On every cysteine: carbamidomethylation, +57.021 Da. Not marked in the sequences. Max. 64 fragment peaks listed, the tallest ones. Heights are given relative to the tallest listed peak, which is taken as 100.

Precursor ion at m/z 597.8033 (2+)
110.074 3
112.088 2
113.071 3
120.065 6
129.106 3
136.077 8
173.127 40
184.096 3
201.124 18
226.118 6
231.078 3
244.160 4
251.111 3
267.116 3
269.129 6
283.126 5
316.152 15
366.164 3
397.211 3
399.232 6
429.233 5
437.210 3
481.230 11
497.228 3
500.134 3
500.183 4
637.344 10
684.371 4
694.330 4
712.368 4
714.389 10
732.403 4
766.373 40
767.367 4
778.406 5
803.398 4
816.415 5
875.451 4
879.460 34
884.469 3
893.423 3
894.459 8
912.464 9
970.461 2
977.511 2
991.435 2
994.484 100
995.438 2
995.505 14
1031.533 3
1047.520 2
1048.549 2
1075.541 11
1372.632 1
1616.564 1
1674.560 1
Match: SLDIERPTYT
Assignment confidence: 0.99
Alternative assignments: n/a
Theoretical neutral mass: 1193.5928 Da
Mass error: -0.6 ppm
Share of listed intensity explained: 70%
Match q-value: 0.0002
Precursor neutral mass: 1193.592 Da
Termini: one end was not made by the enzyme
Fragment matches: 112.088 = imm. R-NH3; 120.065 = y1; 136.077 = imm. Y; 173.127 = a2; 201.124 = b2; 283.126 = y2; 316.152 = b3; 366.164 = y3-H2O; 397.211 = b7-H2O++; 429.233 = b4; 481.230 = y4; 714.389 = b6; 766.373 = y6; 879.460 = y7; 894.459 = b8-H2O; 912.464 = b8; 994.484 = y8; 1075.541 = b9

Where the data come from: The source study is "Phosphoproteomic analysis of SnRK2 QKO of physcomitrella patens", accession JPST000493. Protease for the digest: trypsin. Instrument: TripleTOF 5600.